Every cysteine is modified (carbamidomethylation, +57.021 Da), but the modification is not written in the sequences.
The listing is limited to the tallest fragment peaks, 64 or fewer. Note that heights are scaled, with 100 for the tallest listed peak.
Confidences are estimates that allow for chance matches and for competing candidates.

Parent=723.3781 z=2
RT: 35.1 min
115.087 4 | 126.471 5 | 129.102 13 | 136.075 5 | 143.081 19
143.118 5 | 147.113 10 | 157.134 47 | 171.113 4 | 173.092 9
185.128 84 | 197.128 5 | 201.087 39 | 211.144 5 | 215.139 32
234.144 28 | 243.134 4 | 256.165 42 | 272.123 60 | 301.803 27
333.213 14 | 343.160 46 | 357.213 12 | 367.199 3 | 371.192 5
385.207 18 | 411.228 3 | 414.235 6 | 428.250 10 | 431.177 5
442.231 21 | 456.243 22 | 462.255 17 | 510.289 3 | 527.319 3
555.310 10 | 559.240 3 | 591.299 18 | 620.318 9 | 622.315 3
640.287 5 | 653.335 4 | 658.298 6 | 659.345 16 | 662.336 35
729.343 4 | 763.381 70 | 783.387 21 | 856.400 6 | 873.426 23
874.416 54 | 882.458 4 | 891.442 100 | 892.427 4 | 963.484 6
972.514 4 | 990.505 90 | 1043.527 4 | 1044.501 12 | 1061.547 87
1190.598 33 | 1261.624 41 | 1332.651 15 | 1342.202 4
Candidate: IAAEAVQTAEEVSK, probability 99%
Mass error: +0.5 ppm; Cleavages seen: 13 of 13; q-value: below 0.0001; Protein: TATA-binding protein interacting (TIP20) domain-containing protein (SMACR_07972, A0A8S8ZMD9); Location: 643-656; Organism: Sordaria macrospora
Fragment matches: 891.442 y8 | 990.505 y9 | 1061.547 y10 | 185.128 b2 | 763.381 y7 | 272.123 int(AAE) | 874.416 y8-17 | 157.134 a2 | 343.160 int(AAEA) | 256.165 b3 | 1261.624 y12 | 201.087 int(AE) | 662.336 y6 | 1190.598 y11 | 234.144 y2 | 873.426 y8-18 | 456.243 b5 | 143.081 int(AA) | 591.299 y5 | 385.207 b4 | 462.255 y4 | 1332.651 y13 | 333.213 y3 | 129.102 y1-18 | 357.213 a4 | 428.250 a5 | 555.310 b6 | 147.113 y1 | 173.092 int(TA) | 431.177 int(TAEE) | 371.192 int(AEAV) | 143.118 int(AV-28) | 171.113 int(AV) | 115.087 int(AA-28) | 1043.527 y10-18 | 527.319 a6 | 367.199 b4-18 | 622.315 y12-18^2

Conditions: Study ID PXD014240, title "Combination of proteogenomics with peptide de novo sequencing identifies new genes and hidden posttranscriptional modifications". The analysed material came from Sordaria macrospora. Experimental condition: strain: R19027 (wild type); genotype: wild type; genome: PRJNA391581; material: mycelium; time: 7 days; medium: BMM liquid medium; method: trypsin digestion, pH 8. The digesting enzyme was trypsin.